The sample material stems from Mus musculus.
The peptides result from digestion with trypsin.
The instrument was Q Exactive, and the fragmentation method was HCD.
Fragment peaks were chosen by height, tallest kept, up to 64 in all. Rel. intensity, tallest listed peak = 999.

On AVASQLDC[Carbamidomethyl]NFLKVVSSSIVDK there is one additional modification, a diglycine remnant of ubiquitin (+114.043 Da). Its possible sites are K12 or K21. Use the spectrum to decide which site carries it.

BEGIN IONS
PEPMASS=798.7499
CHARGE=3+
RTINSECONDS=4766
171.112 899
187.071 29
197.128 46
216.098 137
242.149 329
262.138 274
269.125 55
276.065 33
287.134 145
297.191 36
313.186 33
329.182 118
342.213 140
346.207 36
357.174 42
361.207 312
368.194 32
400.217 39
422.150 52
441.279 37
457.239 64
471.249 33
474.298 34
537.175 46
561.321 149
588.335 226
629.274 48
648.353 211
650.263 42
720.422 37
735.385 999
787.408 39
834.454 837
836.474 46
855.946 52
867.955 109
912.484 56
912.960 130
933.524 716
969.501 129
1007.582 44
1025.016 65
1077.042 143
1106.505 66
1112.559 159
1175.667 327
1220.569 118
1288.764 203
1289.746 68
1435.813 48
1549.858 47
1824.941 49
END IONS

With the modification at K12, the peptide reads AVASQLDC[Carbamidomethyl]NFLK[GG]VVSSSIVDK. Evidence: y_7 at 735.385, y_8 at 834.454 and y_9 at 933.524. Fits K12. Does not fit K21.

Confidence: 99%
Matched peaks: 171.112 -> b_2, 216.098 -> SQ internal, 242.149 -> b_3, 262.138 -> y_2, 269.125 -> ASQ-H2O internal, 276.065 -> DC[Carbamidomethyl] internal, 287.134 -> ASQ internal, 329.182 -> b_4, 342.213 -> K[GG]V internal, 357.174 -> QLD internal, 361.207 -> y_3, 368.194 -> y_7++, 400.217 -> ASQL internal, 422.150 -> C[Carbamidomethyl]NF internal, 441.279 -> K[GG]VV internal, 457.239 -> b_5, 474.298 -> y_4, 537.175 -> DC[Carbamidomethyl]NF internal, 561.321 -> y_5, 588.335 -> y_10++, 648.353 -> y_6, 735.385 -> y_7, 834.454 -> y_8, 912.960 -> y_15++, 933.524 -> y_9, 969.501 -> y_16++, 1025.016 -> y_17-NH3++, 1077.042 -> y_18++, 1106.505 -> b_10, 1112.559 -> y_19++, 1175.667 -> y_10, 1288.764 -> y_11, 1435.813 -> y_12, 1549.858 -> y_13, 1824.941 -> y_15